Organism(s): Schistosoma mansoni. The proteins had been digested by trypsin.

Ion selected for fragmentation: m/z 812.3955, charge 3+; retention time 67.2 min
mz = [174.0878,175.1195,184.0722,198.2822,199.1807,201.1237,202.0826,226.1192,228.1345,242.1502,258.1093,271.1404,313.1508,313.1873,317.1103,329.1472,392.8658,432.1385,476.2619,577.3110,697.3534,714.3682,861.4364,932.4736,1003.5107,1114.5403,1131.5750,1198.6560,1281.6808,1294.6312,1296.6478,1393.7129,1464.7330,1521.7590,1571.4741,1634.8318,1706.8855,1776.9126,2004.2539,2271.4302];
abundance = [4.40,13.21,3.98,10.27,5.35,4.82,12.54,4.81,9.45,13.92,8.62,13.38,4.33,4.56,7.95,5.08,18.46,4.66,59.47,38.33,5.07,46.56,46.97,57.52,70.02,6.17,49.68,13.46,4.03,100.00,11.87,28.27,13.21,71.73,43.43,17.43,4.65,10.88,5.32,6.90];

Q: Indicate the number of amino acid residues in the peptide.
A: Peptide length = 24 residues.

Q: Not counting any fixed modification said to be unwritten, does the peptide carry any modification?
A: No modification to report.

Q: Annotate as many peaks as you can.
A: y1 = 175.12; y4 = 476.26; y5 = 577.31; y6 = 714.37; y7 = 861.44; y8 = 932.47; y9 = 1003.51; y10 = 1131.58; y11 = 1294.63; y12 = 1393.71; y12++ = 697.35; y13 = 1464.73; y14 = 1521.76; y15 = 1634.83; y17 = 1776.91; b3 = 271.14; y10-NH3 = 1114.54; NS-CO internal = 174.09; NS-H2O internal = 184.07; NS internal = 202.08; GAV internal = 228.13; ALG internal = 242.15; DAA internal = 258.11; AALG internal = 313.19; NSD internal = 317.11; DAAA internal = 329.15; NSDD internal = 432.14

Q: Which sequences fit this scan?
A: GVNSDDAAALGAVYQAAFHTPGFR
P(correct): 0.99
Alternatives: none in contention

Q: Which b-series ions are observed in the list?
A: b3.

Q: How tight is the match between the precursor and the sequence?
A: Theoretical m/z 812.3961; mass error -0.8 ppm.